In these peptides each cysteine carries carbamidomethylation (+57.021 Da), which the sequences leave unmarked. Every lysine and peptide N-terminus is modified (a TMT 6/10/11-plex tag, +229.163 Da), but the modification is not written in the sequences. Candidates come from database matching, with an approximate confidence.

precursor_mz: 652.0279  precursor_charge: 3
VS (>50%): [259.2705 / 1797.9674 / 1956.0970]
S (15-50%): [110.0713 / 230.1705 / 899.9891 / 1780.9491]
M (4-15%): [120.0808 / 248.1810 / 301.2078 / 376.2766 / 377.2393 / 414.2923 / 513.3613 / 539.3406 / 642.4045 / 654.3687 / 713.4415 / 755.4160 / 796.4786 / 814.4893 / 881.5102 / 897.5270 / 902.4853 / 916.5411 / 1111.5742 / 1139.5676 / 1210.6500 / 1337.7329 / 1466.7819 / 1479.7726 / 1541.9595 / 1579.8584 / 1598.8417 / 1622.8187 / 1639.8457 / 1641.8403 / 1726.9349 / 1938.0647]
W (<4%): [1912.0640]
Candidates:
1. AIVEATTHFTDYK 99%
Modified residues: only the fixed ones
Monoisotopic mass: 1953.0613 Da
Error: +0.3 ppm
Bonds covered: 11 of 12
From protein: Pyridoxal 5'-phosphate synthase subunit PdxS (pdxS, P37527)
Neutral mass: 1953.062 Da
Stretches of unproven order: T7-H8
Peak labels: H immonium = 110.0713, F immonium = 120.0808, tag ion = 230.1705, b1 = 301.2078, y1 = 376.2766, b2 = 414.2923, b3 = 513.3613, y2 = 539.3406, b4 = 642.4045, y3 = 654.3687, b5 = 713.4415, y4 = 755.4160, b6-H2O = 796.4786, b6 = 814.4893, b7-H2O = 897.5270, y5 = 902.4853

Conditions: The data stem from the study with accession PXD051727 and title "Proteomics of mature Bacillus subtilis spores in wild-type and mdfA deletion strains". This one is from Bacillus subtilis PY79. Protein digestion was performed with trypsin. The experiment used Orbitrap Fusion as its mass spectrometer.